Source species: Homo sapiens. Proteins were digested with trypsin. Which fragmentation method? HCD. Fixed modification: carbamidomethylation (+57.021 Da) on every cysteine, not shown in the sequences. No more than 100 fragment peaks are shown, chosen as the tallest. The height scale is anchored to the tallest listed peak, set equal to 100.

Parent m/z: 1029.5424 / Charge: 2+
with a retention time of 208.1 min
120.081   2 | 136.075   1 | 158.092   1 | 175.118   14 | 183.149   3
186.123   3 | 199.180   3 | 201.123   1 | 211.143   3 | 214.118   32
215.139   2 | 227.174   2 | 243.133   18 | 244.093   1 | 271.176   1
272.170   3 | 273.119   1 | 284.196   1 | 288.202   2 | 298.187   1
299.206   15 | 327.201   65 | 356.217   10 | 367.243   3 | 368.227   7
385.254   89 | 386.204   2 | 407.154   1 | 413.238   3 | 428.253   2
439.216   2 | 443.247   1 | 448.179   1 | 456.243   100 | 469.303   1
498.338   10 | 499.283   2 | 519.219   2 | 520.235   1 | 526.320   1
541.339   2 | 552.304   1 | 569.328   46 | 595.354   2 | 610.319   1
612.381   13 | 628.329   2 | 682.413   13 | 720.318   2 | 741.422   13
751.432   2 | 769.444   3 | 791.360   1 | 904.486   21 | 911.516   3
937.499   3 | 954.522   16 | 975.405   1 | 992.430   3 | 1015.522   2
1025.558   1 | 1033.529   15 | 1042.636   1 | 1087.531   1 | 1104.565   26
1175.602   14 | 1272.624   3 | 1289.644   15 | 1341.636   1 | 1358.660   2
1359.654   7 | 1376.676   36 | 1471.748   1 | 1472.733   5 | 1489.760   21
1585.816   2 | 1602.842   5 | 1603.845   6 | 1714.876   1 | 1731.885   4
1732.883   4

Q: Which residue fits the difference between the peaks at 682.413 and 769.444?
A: Difference 87.031, in line with serine (S) (residue mass 87.032).

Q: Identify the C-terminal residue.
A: Arginine, R.

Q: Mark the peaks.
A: y1 +R 175.118, y2 +I 288.202, y3 +P 385.254, y4 +I 498.338, y5 +N 612.381, y6 +E 741.422, y7 +Y 904.486, y8 +E 1033.529, y9 +A 1104.565, y10 +A 1175.602, y11 +N 1289.644, y12 +S 1376.676, y13 +I 1489.760, y14 +I 1602.842, y15 +E 1731.885, b2 +[Carbamyl]-GL 214.118, b3 +I 327.201, b4 +E 456.243, b5 +I 569.328, b6 +I 682.413, b7 +S 769.444, b9 +NA 954.522, b10 +A 1025.558, y1-NH3 158.092, y2-NH3 271.176, y3-H2O 367.243, y3-NH3 368.227, y5-NH3 595.354, y8-H2O 1015.522, y9-NH3 1087.531, y11-NH3 1272.624, y12-H2O 1358.660, y12-NH3 1359.654, y13-H2O 1471.748, y13-NH3 1472.733, y14-NH3 1585.816, b7-H2O 751.432, b9-NH3 937.499, a2 186.123, a3 299.206, internal IP-CO 183.149, internal LI-CO 199.180, internal IS 201.123, internal IP 211.143, internal IE-CO 215.139, internal LI 227.174, internal IE 243.133, internal EN 244.093, internal SNA 273.119, internal LIE 356.217, internal ISNA 386.204, internal YEN 407.154, internal EIIS 443.247, internal LIEI 469.303, internal YENI 520.235, Imm-Y 136.075, y14 13C 1603.845, y15 13C 1732.883

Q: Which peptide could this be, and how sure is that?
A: [Carbamyl]-GLIEIISNAAEYENIPIR 99%

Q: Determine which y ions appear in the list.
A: y1, y2, y3, y4, y5, y6, y7, y8, y9, y10, y11, y12, y13, y14 and y15.

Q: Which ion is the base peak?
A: Identity of m/z 456.243: b4 - the first 4 residues (GLIE), charge 1+.